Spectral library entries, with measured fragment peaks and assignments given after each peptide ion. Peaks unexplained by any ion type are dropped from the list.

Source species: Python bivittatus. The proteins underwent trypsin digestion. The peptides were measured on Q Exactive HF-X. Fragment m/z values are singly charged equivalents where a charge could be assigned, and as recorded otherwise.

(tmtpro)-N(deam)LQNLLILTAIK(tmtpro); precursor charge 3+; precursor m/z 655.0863
(199.181,6%) (internal LL-CO)
(227.175,4%) (internal LL)
(243.109,5%) (internal QN)
(305.215,3%) (cleaved tag)
(420.241,8%) (b(1))
(451.320,44%) (y(1))
(533.326,8%) (b(2))
(564.405,43%) (y(2))
(635.441,14%) (y(3))
(661.384,14%) (b(3))
(736.489,22%) (y(4))
(775.426,100%) (b(4))
(831.565,3%) (y(5)-H2O)
(849.573,11%) (y(5))
(860.516,7%) (a(5))
(888.511,80%) (b(5))
(1001.595,55%) (b(6))
(1114.674,6%) (b(7))
Estimated confidence: 0.99

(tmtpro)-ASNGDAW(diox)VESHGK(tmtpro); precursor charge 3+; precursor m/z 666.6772
(110.072,91%) (imm. H)
(225.098,9%) (internal SH)
(305.214,45%) (cleaved tag)
(376.251,22%) (b(1))
(451.320,46%) (y(1))
(463.283,9%) (b(2))
(508.341,100%) (y(2))
(645.400,62%) (y(3))
(661.007,6%) (prec-NH3^3+)
(732.432,42%) (y(4))
(749.375,46%) (b(5))
(820.409,26%) (b(6))
(843.462,12%) (y(5)-H2O)
(861.474,31%) (y(5))
(960.542,5%) (y(6))
(1010.484,8%) (a(7))
(1038.481,55%) (b(7))
(1137.548,11%) (b(8))
(1266.588,21%) (b(9))
Estimated confidence: 0.90